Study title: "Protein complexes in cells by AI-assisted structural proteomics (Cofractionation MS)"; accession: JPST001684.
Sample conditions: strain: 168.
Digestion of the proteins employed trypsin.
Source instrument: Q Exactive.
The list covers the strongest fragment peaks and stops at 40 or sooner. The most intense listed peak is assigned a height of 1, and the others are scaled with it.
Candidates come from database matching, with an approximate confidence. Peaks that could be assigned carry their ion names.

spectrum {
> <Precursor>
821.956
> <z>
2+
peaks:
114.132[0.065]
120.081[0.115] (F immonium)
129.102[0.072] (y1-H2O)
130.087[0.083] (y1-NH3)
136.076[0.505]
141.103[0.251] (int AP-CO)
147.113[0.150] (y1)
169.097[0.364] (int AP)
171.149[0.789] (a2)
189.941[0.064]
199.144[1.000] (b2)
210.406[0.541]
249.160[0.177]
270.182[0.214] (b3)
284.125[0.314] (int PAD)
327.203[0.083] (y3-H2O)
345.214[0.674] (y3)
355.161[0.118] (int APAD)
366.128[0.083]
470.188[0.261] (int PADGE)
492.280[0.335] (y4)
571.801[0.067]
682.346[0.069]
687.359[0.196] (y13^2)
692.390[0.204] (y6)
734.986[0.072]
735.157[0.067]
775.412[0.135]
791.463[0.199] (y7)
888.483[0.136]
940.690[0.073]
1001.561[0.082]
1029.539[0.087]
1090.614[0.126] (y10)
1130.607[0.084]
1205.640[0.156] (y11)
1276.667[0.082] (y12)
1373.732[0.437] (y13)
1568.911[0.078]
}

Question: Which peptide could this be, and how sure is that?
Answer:
- VVAPADGEIVSIFPTK 99%

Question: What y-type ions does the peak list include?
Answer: y1, y3, y4, y6, y7, y10, y11, y12 and y13.

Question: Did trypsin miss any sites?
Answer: Missed cleavages: none.